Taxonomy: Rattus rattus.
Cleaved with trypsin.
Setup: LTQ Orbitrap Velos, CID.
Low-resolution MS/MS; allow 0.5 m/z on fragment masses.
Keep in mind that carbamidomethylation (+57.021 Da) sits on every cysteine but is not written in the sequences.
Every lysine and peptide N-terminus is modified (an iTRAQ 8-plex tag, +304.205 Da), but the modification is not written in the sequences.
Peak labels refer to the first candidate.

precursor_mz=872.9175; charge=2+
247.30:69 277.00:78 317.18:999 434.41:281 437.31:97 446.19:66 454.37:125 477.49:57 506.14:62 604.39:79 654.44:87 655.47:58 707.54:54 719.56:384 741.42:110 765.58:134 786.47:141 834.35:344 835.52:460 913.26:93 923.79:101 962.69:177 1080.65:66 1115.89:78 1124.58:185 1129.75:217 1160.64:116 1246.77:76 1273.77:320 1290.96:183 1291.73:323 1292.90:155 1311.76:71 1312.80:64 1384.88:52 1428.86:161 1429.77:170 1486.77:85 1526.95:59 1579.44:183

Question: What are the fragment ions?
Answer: y(3) 317.18; y(4) 454.37; y(6) 654.44; y(12) 1311.76; b(1) 434.41; b(3) 604.39; b(4) 719.56; b(6) 962.69; b(9) 1291.73; b(10) 1428.86; y(4)-NH3 437.31; y(7)-H2O 765.58; y(10)-NH3 1124.58; b(8)-H2O 1160.64; b(9)-H2O 1273.77; a(2) 477.49; b(9) isotope 1292.90; y(12) isotope 1312.80; b(10) isotope 1429.77

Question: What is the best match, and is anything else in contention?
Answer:
1. EAVDDQESLHPSN (confidence 0.99)

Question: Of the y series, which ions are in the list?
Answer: y3, y4, y6 and y12.

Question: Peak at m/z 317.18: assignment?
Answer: The peak at m/z 317.18 is assigned to y(3), which represents the last 3 residues (PSN), charge 1+.

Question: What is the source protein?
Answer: Secretogranin-1 (Chgb, O35314, Rattus norvegicus), residues 131 to 143.